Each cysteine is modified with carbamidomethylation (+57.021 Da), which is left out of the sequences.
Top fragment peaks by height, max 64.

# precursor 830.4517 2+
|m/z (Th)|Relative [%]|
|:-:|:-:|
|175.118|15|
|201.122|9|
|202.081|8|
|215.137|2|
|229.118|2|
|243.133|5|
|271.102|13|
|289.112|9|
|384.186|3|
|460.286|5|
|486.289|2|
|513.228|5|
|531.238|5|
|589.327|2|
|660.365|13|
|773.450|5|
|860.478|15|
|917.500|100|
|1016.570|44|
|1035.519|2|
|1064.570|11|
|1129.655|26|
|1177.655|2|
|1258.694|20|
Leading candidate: SNSLELVGSLAEATLR
Posterior probability: 0.99
Chemical formula: C70H122N20O26
Calculated monoisotopic mass: 1658.8839 Da
Matched intensity: 94%
Bonds covered: 12 of 15
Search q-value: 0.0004
Observed mass: 1658.889 Da
Fragment ions: 175.118 [y1], 201.122 [internal SL], 202.081 [b2], 215.137 [internal TL], 243.133 [internal LE], 271.102 [b3-H2O], 289.112 [b3], 384.186 [b4-H2O], 460.286 [y4], 513.228 [b5-H2O], 531.238 [b5], 589.327 [y5], 660.365 [y6], 773.450 [y7], 860.478 [y8], 917.500 [y9], 1016.570 [y10], 1129.655 [y11], 1258.694 [y12]

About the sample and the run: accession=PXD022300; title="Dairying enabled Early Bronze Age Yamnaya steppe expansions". Sample details: organism: Homo sapiens; material: dental calculus (ancient). The digesting enzyme was trypsin. Which instrument? Q Exactive HF.